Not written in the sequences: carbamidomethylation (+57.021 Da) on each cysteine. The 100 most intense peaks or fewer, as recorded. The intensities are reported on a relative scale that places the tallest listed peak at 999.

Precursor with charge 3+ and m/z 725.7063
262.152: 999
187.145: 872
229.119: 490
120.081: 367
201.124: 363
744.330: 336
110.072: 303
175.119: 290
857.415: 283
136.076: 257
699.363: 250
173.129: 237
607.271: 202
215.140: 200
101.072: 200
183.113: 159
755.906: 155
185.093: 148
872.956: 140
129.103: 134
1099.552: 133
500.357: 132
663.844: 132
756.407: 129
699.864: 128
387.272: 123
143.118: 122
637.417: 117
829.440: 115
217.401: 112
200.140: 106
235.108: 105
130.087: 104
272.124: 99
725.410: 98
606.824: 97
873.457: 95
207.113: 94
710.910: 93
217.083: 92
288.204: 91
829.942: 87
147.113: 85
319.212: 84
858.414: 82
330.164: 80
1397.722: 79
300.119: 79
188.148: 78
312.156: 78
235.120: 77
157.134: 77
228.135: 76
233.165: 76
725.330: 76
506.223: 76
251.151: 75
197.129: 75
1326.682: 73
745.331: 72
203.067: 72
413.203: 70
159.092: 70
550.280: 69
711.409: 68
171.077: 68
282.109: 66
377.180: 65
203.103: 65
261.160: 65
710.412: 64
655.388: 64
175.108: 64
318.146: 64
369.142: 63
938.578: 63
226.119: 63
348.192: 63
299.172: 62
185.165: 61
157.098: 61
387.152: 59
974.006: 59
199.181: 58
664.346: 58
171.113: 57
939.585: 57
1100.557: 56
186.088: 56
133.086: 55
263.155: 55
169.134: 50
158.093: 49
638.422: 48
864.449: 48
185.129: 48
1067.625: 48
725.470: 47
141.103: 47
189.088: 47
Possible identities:
1. IDTTSFLANLK[GG]LHTEDSR (0.99)
Modifications: a diglycine remnant of ubiquitin on K11; Monoisotopic mass: 2174.0968 Da; Mass error: +0.1 ppm; Matched intensity: 61%; Measured neutral mass: 2174.097 Da; Stretches of unproven order: I1-D2
Explained peaks: 175.119 y1 +R, 262.152 y2 +S, 377.180 y3 +D, 506.223 y4 +E, 607.271 y5 +T, 744.330 y6 +H, 857.415 y7 +L, 1099.552 y8 +K[GG], 550.280 y8++, 606.824 y9++ +L, 1326.682 y10 +N, 663.844 y10++, 1397.722 y11 +A, 699.363 y11++, 755.906 y12++ +L, 829.440 y13++ +F, 872.956 y14++ +S, 974.006 y16++ +TT, 229.119 b2 +ID, 330.164 b3 +T, 158.093 y1-NH3, 864.449 y14-NH3++, 312.156 b3-H2O, 413.203 b4-H2O, 201.124 a2, 157.134 int LA-CO, 171.077 int TS-H2O, 175.108 int TT-CO, 185.093 int TT-H2O, 185.129 int LA, 186.088 int AN, 189.088 int TS, 200.140 int NL-CO, 203.067 int DS, 203.103 int TT, 207.113 int SF-CO, 217.083 int DT, 228.135 int NL, 233.165 int FL-CO, 235.108 int SF, 251.151 int LH, 261.160 int FL, 299.172 int LAN, 348.192 int SFL, 110.072 imm. H, 120.081 imm. F, 263.155 y2 13C, 664.346 y10++ 13C, 699.864 y11++ 13C, 745.331 y6 13C, 756.407 y12++ 13C, 829.942 y13++ 13C, 858.414 y7 13C, 873.457 y14++ 13C, 1100.557 y8 13C

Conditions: The sample analysed here came from Homo sapiens. Conditions of this sample: strain: U2OS; material: cells; treatment: MG132 (proteasome inhibitor); dose: 10 µM; time: 4 h; medium: DMEM with 10% fetal bovine serum; extract: diGly (K-ε-GG) antibody enrichment; fraction: pool P2. Protease used: trypsin. Spectra from Q Exactive, fragmentation method HCD.